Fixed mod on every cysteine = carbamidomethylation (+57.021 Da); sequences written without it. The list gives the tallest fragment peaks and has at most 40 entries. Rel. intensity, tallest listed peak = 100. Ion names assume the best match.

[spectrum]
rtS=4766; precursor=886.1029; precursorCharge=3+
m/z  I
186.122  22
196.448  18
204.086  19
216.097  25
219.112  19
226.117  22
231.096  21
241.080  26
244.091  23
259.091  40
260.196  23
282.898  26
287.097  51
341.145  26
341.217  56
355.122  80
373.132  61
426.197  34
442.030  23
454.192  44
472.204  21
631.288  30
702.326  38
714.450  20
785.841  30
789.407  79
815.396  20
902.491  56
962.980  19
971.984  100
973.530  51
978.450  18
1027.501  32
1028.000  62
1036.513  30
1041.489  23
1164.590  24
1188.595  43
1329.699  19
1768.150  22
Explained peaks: 260.196 is y2, 789.407 is y7, 902.491 is y8, 973.530 is y9, 1329.699 is y12, 971.984 is y18²⁺, 1036.513 is y19²⁺, 259.091 is b2, 373.132 is b3, 472.204 is b4, 785.841 is b14²⁺, 962.980 is y18-H2O²⁺, 1027.501 is y19-H2O²⁺, 1028.000 is y19-NH3²⁺, 241.080 is b2-H2O, 355.122 is b3-H2O, 454.192 is b4-H2O, 231.096 is a2, 216.097 is int NT, 244.091 is int EN
Proposed sequence: EENVLEPSGDKEENIAIGQNTEIK
ID confidence: 90%
Other candidates: none found
Modified residues: none; Theoretical neutral mass: 2655.2875 Da; Precursor mass error: -0.2 ppm; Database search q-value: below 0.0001; Source protein: Trafficking protein particle complex subunit 12 (TRAPPC12, A0A671VWS3); Protein positions: 129-152; Species: Sparus aurata; Neutral mass: 2655.287 Da; Residues whose order the peaks leave open: P7-E12, E13-N14, G18-E22, I23-K24

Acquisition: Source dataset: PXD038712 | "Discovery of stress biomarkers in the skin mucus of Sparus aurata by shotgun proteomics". The sample originates from Sparus aurata. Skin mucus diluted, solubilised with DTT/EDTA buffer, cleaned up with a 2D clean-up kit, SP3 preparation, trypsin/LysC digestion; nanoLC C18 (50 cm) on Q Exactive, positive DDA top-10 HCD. Recorded for this sample: material: skin mucus; treatment: hypoxia. Digestion of the proteins employed trypsin. Recorded on Q Exactive.